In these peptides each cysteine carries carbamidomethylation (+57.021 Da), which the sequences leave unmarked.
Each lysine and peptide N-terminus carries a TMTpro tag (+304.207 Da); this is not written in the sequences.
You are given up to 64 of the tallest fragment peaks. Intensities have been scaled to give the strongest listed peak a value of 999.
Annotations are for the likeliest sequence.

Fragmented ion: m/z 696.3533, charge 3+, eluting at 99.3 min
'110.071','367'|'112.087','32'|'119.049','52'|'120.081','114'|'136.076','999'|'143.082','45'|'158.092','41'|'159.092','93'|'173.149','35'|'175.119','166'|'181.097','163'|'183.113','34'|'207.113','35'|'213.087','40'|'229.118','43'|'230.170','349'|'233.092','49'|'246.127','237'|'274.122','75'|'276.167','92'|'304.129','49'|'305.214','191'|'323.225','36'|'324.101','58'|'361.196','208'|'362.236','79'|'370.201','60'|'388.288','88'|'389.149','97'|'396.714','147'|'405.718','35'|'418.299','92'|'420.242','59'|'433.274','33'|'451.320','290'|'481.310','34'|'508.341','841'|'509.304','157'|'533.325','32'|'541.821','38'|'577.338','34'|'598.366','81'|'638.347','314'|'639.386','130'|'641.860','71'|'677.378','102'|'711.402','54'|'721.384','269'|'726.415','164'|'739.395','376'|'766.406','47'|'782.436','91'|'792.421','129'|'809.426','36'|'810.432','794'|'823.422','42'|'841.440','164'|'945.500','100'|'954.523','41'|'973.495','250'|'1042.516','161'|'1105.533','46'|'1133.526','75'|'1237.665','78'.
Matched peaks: 451.320 = y1, 508.341 = y2, 639.386 = y3, 726.415 = y4, 841.440 = y5, 954.523 = y6, 362.236 = b1, 509.304 = b2, 638.347 = b3, 739.395 = b4, 810.432 = b5, 973.495 = b6, 1133.526 = b7, 721.384 = b4-H2O, 792.421 = b5-H2O, 481.310 = a2, 711.402 = a4, 782.436 = a5, 945.500 = a6, 1105.533 = a7, 229.118 = ID internal, 246.127 = CI-CO internal, 274.122 = CI internal, 324.101 = YC internal, 389.149 = CID internal, 120.081 = F immonium, 136.076 = Y immonium, 305.214 = intact tag
Proposed sequence: GFETAYCIDSMGK
How sure: 99%
Other contenders: nothing close
Mods: only the fixed ones
Molecular formula: C79[13C]14H145N17[15N]4O28S2
Precursor mass error: +1.0 ppm
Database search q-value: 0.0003
From protein: N-acetylgalactosaminyltransferase 7 (GALNT7, Q86SF2)
Location: 539-551
Taxon: Homo sapiens

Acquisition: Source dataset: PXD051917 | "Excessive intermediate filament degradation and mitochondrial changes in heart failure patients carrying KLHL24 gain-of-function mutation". The sample is from Homo sapiens. Digestion enzyme: trypsin. How were the spectra acquired? On Orbitrap Exploris 480, using HCD.